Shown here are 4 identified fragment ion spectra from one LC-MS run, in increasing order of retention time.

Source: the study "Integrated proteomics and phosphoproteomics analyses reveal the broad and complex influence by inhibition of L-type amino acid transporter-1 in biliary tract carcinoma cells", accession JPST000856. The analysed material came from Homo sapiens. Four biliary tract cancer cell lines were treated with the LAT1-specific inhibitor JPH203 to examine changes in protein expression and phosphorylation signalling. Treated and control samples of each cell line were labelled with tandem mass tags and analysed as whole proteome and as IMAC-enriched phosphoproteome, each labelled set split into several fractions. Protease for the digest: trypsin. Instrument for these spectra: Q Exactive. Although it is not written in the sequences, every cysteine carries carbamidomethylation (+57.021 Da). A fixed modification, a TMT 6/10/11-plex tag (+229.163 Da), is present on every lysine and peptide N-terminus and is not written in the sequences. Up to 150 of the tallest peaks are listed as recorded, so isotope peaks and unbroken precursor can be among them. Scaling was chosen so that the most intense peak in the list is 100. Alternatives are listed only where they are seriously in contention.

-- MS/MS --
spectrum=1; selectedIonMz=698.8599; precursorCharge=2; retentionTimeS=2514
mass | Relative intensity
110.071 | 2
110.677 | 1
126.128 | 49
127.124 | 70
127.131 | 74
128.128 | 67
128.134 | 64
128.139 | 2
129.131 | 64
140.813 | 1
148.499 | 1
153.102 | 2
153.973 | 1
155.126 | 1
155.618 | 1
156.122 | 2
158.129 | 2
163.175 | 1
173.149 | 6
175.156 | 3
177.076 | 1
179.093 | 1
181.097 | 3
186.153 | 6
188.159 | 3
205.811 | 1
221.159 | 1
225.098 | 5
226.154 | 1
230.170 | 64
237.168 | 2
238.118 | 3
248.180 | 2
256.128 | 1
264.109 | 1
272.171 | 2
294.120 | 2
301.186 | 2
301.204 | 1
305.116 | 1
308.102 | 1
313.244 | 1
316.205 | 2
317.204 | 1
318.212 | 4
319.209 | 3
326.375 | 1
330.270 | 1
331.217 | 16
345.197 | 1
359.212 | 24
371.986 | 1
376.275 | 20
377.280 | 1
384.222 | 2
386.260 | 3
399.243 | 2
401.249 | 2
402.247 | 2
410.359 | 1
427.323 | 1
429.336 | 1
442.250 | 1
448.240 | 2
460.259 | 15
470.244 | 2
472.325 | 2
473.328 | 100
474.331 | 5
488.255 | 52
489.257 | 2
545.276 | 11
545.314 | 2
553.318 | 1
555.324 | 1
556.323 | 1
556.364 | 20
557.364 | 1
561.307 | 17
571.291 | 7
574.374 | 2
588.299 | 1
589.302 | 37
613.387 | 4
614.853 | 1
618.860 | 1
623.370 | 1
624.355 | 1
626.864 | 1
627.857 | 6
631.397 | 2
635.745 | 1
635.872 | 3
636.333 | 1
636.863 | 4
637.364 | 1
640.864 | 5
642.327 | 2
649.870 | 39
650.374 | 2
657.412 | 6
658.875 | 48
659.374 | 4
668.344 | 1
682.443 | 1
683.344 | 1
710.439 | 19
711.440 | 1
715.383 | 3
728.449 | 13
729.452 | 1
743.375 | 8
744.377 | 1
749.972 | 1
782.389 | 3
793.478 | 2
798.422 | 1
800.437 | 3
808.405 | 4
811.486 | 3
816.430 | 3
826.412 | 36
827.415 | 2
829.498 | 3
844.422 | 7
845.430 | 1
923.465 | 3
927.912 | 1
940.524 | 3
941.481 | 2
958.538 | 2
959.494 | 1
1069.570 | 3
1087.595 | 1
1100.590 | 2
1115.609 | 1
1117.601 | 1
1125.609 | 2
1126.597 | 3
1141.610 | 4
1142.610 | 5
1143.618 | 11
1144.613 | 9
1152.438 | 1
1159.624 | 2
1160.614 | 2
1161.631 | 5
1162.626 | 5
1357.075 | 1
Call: EETPGT(ph)PK - 98%
Residues the ladder does not order: P4-G5
Fragment assignments:
126.128 reporter
127.124 reporter
127.131 reporter
128.128 reporter
128.134 reporter
128.139 reporter
129.131 reporter
230.170 cleaved tag
238.118 internal TPG-H2O
256.128 internal TPG
331.217 a1
359.212 b1
376.275 y1
377.280 y1 iso1
460.259 a2
470.244 b2-H2O
473.328 y2
474.331 y2 iso1
488.255 b2
489.257 b2 iso1
556.364 y3-H3PO4
557.364 y3-H3PO4 iso1
561.307 a3
571.291 b3-H2O
589.302 b3
613.387 y4-H3PO4
636.333 y3-H2O
649.870 precursor-H3PO4++
650.374 precursor-H3PO4++ iso1
668.344 b4-H2O
710.439 y5-H3PO4
711.440 y5-H3PO4 iso1
715.383 a5
743.375 b5
744.377 b5 iso1
811.486 y6-H3PO4
826.412 b6-H3PO4
827.415 b6-H3PO4 iso1
923.465 b7-H3PO4
940.524 y7-H3PO4

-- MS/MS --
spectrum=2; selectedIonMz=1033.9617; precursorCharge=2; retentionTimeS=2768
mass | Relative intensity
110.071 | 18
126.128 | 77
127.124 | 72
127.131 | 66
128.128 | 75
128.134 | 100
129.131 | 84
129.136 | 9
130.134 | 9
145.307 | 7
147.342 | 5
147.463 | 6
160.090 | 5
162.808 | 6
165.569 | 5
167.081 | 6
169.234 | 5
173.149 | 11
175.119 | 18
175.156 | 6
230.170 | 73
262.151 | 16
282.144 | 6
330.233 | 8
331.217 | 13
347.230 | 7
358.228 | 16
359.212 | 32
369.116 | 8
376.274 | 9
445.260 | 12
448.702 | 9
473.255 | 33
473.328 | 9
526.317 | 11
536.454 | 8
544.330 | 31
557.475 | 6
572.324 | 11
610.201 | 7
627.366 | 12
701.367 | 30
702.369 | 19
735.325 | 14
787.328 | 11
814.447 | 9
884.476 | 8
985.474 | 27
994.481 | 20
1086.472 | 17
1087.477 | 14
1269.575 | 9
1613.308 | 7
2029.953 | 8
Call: ENVELS(ph)PTTGHCNSGR - 98%
Residues the ladder does not order: P7-T9, G10-G15
Fragment assignments:
110.071 imm. H
126.128 reporter
127.124 reporter
127.131 reporter
128.128 reporter
128.134 reporter
129.131 reporter
129.136 reporter
130.134 reporter
175.119 y1
230.170 cleaved tag
331.217 a1
359.212 b1
445.260 a2
473.255 b2
544.330 a3
572.324 b3
701.367 b4
702.369 b4 iso1
787.328 y7
814.447 b5
1086.472 y10
1087.477 y10 iso1

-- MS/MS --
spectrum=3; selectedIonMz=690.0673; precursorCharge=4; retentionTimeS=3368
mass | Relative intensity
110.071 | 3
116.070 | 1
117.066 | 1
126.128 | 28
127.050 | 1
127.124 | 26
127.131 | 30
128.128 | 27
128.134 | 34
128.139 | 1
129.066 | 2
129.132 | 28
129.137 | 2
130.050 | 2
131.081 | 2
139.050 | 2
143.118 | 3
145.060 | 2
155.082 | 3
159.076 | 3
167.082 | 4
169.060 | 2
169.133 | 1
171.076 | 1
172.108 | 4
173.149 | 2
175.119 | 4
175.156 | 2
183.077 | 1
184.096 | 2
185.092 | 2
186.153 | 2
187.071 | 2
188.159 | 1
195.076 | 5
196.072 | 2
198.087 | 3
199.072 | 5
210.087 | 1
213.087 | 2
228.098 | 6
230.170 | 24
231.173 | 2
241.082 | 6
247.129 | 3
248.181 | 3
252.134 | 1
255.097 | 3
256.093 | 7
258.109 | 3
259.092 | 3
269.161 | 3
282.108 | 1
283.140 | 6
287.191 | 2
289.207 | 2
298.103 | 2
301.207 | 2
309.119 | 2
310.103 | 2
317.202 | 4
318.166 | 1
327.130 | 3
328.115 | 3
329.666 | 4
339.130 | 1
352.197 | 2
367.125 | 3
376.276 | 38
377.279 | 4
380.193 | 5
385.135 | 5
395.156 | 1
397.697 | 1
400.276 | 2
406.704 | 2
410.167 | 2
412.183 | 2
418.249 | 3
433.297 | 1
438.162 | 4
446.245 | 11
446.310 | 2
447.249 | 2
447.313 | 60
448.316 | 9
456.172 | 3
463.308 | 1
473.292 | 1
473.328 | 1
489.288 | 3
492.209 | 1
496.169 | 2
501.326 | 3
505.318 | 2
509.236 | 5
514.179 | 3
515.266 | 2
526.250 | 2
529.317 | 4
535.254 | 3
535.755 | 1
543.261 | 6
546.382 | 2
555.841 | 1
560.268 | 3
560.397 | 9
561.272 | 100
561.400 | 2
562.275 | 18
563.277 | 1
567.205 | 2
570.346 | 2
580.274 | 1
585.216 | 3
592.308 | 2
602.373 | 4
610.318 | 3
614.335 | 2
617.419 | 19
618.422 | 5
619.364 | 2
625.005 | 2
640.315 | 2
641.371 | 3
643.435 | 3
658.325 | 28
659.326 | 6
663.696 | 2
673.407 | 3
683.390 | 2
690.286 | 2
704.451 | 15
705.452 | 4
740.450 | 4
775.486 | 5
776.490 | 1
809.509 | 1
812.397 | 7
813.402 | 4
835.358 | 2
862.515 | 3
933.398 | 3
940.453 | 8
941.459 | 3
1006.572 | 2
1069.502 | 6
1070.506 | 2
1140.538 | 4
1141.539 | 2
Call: SEDPPGQEAGS(ph)EEEGSSASGLAK - 85%; else SEDPPGQEAGSEEEGS(ph)SASGLAK - 10%
Residues the ladder does not order: P5-G6, G10-E14, G15-S16
Fragment assignments (top candidate):
117.066 internal GS-CO
126.128 reporter
127.050 internal GS-H2O
127.124 reporter
127.131 reporter
128.128 reporter
128.134 reporter
128.139 reporter
129.066 internal AG
129.132 reporter
129.137 reporter
131.081 internal SA-CO
145.060 internal GS
155.082 internal PG
159.076 internal SA
169.060 internal EG-H2O
185.092 internal DP-CO
187.071 internal EG
213.087 internal DP
230.170 cleaved tag
231.173 cleaved tag iso1
241.082 internal EE-H2O
252.134 internal PPG
258.109 internal QE
259.092 internal EE
283.140 internal PGQ
289.207 a1
317.202 b1
376.276 y1
377.279 y1 iso1
380.193 internal PPGQ
412.183 internal PGQE
418.249 a2
446.245 b2
447.249 b2 iso1
447.313 y2
448.316 y2 iso1
509.236 internal PPGQE
543.261 b3-H2O
560.397 y3
561.272 b3
561.400 y3 iso1
562.275 b3 iso1
563.277 b3 iso2
580.274 internal PPGQEA
617.419 y4
618.422 y4 iso1
640.315 b4-H2O
658.325 b4
659.326 b4 iso1
704.451 y5
705.452 y5 iso1
775.486 y6
776.490 y6 iso1
812.397 b6
813.402 b6 iso1
862.515 y7
940.453 b7
941.459 b7 iso1
1006.572 y9
1069.502 b8
1070.506 b8 iso1
1140.538 b9
1141.539 b9 iso1

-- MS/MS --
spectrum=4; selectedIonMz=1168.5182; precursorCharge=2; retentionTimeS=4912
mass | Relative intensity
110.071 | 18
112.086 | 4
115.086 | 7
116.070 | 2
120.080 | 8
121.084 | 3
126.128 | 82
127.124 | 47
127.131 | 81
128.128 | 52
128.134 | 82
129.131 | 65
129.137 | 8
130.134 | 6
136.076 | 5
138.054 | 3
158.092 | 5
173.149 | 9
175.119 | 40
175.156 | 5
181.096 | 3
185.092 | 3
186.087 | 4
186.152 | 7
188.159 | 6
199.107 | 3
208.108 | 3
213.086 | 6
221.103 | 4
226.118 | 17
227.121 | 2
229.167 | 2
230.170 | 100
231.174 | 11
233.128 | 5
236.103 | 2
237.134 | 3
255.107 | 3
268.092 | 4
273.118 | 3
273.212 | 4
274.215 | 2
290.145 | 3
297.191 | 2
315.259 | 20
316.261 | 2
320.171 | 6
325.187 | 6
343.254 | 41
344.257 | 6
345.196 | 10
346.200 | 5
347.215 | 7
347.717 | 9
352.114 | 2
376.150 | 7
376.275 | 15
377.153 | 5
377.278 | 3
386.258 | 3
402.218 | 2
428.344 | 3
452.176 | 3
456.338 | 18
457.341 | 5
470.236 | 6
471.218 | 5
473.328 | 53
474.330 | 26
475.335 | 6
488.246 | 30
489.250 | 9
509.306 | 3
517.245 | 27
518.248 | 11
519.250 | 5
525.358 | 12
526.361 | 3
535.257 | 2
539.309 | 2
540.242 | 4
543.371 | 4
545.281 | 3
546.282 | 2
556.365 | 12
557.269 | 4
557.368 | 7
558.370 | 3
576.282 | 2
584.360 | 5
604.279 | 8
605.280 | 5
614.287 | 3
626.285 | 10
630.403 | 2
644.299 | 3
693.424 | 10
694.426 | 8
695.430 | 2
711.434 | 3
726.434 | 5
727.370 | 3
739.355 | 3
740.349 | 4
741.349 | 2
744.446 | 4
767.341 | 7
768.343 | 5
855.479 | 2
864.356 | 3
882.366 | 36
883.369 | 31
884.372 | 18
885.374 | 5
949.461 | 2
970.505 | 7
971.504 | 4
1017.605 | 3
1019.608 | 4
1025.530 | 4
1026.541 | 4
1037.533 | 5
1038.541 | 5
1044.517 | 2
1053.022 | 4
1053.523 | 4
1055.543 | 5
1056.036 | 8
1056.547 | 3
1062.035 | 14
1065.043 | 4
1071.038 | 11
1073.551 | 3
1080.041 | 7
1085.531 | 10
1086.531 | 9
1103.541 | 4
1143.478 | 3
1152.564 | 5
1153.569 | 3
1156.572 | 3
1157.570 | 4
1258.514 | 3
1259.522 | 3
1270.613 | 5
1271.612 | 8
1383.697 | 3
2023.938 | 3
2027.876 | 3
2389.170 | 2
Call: LLSS(ph)NEDDANILSS(ph)PTDR - 85%; else LLS(ph)SNEDDANILSS(ph)PTDR - 5%; else LLSS(ph)NEDDANILS(ph)SPTDR - 5%
Residues the ladder does not order: S4-S14, P15-T16
Fragment assignments (top candidate):
112.086 imm. R-NH3
126.128 reporter
127.124 reporter
127.131 reporter
128.128 reporter
128.134 reporter
129.131 reporter
129.137 reporter
130.134 reporter
158.092 y1-NH3
175.119 y1
230.170 cleaved tag
231.174 cleaved tag iso1
273.118 y2-NH3
290.145 y2
315.259 a1
316.261 a1 iso1
343.254 b1
344.257 b1 iso1
428.344 a2
456.338 b2
457.341 b2 iso1
470.236 y4-H2O
471.218 y4-NH3
488.246 y4
489.250 y4 iso1
525.358 b3-H2O
526.361 b3-H2O iso1
543.371 b3
557.269 y5-H3PO4
644.299 y6-H3PO4
726.434 b5-H3PO4
855.479 b6-H3PO4
970.505 b7-H3PO4
971.504 b7-H3PO4 iso1
1055.543 y10-H3PO4
1056.547 y10-H3PO4 iso1
1085.531 b8-H3PO4
1086.531 b8-H3PO4 iso1
1156.572 b9-H3PO4
1157.570 b9-H3PO4 iso1
1270.613 b10-H3PO4
1383.697 b11-H3PO4